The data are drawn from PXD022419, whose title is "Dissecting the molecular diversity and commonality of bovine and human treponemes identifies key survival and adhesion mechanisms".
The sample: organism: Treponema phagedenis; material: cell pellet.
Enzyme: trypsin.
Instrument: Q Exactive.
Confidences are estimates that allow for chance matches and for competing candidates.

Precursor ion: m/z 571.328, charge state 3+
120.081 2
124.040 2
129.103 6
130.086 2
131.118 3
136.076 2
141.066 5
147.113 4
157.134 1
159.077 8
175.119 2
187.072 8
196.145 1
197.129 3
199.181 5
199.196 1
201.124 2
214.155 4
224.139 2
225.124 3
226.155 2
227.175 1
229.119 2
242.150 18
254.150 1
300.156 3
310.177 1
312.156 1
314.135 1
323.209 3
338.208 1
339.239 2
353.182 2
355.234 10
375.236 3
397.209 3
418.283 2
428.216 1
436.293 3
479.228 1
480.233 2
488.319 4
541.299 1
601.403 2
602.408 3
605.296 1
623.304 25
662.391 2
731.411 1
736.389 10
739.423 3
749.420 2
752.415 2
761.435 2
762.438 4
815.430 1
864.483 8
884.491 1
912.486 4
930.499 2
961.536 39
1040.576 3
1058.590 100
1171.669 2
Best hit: GELQLIPPKLPESYK (confidence 0.99)
Molecular formula: C80H130N18O23
Cleavages seen: 12 of 14
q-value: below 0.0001
Observed mass: 1710.962 Da
Residues whose order the peaks leave open: G1-E2, P11-E12
Peak annotations: 147.113: y1, 310.177: y2, 397.209: y3, 623.304: y5, 312.156: y5²⁺, 736.389: y6, 864.483: y7, 961.536: y8, 1058.590: y9, 1171.669: y10, 187.072: b2, 300.156: b3, 428.216: b4, 541.299: b5, 129.103: y1-H2O, 130.086: y1-NH3, 605.296: y5-H2O, 1040.576: y9-H2O, 159.077: a2, 199.181: LI-CO internal, 214.155: LQ-CO internal, 226.155: PK internal, 227.175: LI internal, 242.150: LQ internal, 314.135: PES internal, 323.209: PPK internal, 339.239: PKL internal, 355.234: LQL internal, 436.293: IPPK internal, 662.391: PPKLPE internal, 136.076: Imm-Y
Probably mixed in: IALAHSTGPVC(cam)LILSR (3+), giving 175.119: y1, 375.236: y3, 488.319: y4, 601.403: y5, 761.435: y6